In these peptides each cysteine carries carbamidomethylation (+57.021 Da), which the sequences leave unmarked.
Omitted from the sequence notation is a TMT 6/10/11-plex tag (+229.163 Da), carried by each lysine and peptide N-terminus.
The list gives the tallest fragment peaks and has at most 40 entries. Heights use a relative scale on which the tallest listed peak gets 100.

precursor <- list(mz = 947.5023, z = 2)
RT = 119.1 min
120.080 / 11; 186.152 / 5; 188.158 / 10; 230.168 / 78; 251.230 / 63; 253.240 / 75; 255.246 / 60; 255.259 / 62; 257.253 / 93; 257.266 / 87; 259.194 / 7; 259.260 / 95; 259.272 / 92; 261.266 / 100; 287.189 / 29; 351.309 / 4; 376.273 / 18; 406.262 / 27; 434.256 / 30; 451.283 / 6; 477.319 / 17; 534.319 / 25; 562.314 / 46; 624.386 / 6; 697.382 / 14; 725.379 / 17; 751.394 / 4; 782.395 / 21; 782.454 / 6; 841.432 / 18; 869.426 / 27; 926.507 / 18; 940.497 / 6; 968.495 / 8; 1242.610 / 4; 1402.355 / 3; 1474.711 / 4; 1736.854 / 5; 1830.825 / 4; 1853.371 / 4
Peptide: GFQYGSVGSGTFTK
Est. probability: 0.99
Modified residues: only the fixed ones
Molecular formula: C81[13C]8H134N18[15N]2O25
Precursor mass error: -7.3 ppm
Explained intensity: 35%
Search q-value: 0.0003
Precursor neutral mass: 1892.990 Da
Order not shown by the fragments: G8-S9, G10-T11
Peak identities:
m/z 376.273: y(1)
m/z 477.319: y(2)
m/z 624.386: y(3)
m/z 782.454: y(5)
m/z 926.507: y(7)
m/z 287.189: b(1)
m/z 434.256: b(2)
m/z 562.314: b(3)
m/z 725.379: b(4)
m/z 782.395: b(5)
m/z 869.426: b(6)
m/z 968.495: b(7)
m/z 259.194: a(1)
m/z 406.262: a(2)
m/z 534.319: a(3)
m/z 697.382: a(4)
m/z 841.432: a(6)
m/z 940.497: a(7)
m/z 120.080: Imm-F
m/z 230.168: whole tag

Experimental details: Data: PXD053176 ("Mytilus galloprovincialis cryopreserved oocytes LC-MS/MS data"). The sample was taken from Mytilus galloprovincialis. The sample: material: oocytes; multiplexed conditions: seawater control, DMSO 1.5 M, ethylene glycol 1.5 M, each cryoprotectant with flash freezing or monitored slow freezing; fraction: 7. Protease: trypsin. MS/MS acquired on LTQ Orbitrap Elite.